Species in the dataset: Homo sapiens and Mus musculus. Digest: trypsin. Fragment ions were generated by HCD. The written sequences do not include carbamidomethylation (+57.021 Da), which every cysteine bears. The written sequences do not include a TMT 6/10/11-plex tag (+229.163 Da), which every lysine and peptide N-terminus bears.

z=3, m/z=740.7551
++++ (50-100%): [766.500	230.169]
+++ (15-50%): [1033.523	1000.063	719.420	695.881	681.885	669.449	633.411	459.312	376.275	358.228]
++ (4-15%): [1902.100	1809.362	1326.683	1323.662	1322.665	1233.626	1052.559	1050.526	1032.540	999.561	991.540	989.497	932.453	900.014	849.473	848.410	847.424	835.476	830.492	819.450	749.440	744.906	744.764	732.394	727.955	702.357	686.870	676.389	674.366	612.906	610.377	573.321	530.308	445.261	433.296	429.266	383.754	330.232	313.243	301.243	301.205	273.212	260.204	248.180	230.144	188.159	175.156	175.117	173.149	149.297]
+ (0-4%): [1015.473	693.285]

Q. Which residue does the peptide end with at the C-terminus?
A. Lysine, K.

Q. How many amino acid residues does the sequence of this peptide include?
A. It has 13 residues.

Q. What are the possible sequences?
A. QSQETETKPPIM(+15.99)K, 99%

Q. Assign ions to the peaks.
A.
| m/z | ion |
|---|---|
| 230.17 | cleaved tag |
| 330.23 | a1 |
| 358.23 | b1 |
| 376.28 | y1 |
| 445.26 | b2 |
| 459.31 | y2-CH4SO |
| 573.32 | b3 |
| 669.45 | y4-CH4SO |
| 674.37 | a4 |
| 686.87 | b8-H2O^2 |
| 695.88 | b8^2 |
| 702.36 | b4 |
| 719.42 | parent-CH4SO^3 |
| 766.50 | y5-CH4SO |
| 830.49 | y5 |
| 849.47 | b11^2 |
| 932.45 | b6 |
| 1015.47 | b7-H2O |

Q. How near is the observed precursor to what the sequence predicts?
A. The calculated m/z is 740.7553, so the error is -0.2 ppm.